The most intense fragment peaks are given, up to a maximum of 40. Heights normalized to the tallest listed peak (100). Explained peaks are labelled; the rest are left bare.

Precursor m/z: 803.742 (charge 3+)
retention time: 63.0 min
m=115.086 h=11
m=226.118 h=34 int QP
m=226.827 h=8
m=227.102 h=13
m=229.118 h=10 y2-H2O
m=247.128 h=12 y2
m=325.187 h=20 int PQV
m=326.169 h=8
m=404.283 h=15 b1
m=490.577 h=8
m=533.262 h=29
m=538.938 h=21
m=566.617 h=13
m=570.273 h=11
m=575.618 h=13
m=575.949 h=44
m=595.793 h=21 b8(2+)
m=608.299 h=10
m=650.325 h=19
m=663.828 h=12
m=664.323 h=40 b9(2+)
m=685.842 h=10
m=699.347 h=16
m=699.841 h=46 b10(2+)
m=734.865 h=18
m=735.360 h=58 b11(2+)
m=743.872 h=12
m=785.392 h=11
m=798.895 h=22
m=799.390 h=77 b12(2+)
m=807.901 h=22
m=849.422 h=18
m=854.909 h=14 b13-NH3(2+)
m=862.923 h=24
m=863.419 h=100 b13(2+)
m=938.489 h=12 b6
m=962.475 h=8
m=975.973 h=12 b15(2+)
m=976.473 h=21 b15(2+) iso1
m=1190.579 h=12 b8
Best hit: (tmtpro)-VYAGNEHN(deam)HAAQQPQVLDI
Estimated confidence: high
Other candidates: none
Formula: C99[13C]7H162N28[15N]2O34; Calculated monoisotopic mass: 2408.2045 Da; Cleavages seen: 10 of 18; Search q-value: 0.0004; Precursor neutral mass: 2408.204 Da

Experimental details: For digestion, trypsin was used. Acquired on Orbitrap Fusion Lumos.